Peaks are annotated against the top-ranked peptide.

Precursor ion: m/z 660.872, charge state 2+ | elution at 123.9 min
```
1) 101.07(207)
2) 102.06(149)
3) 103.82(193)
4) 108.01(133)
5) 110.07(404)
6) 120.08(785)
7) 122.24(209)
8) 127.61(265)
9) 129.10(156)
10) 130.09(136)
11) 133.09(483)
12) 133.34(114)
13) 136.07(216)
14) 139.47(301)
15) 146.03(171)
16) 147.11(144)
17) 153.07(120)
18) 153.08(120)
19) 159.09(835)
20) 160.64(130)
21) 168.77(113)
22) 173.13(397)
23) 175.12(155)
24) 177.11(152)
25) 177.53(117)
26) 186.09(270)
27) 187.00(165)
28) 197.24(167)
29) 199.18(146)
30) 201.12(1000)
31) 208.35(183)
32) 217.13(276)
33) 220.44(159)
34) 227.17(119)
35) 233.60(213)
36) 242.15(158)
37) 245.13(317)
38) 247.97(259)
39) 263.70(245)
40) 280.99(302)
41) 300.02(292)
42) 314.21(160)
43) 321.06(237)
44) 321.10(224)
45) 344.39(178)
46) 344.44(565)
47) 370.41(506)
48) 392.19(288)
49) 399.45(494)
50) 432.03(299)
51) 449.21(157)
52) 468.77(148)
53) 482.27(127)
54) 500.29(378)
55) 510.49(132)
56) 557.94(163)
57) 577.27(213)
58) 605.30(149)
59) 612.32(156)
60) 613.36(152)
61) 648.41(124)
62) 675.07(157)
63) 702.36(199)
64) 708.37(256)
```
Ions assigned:
ion	m/z
y6	708.37
b2	201.12
b3	314.21
b4	500.29
b5	613.36
y2-18	242.15
b4-18	482.27
a2	173.13
internal-PFF	392.19
internal-PFFG	449.21
internal-PFFGQ	577.27
imm Q	101.07
imm F	120.08
imm W	159.09
First choice: SLLWIPFFGQL 0.45

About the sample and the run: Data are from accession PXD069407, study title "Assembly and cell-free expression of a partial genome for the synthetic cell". Conditions of this sample: material: cell-free expression reaction (PURE system); time: 16 h at 37 °C; extract: tryptic digest. Peptides were produced with trypsin as the protease. Instrument = Q Exactive.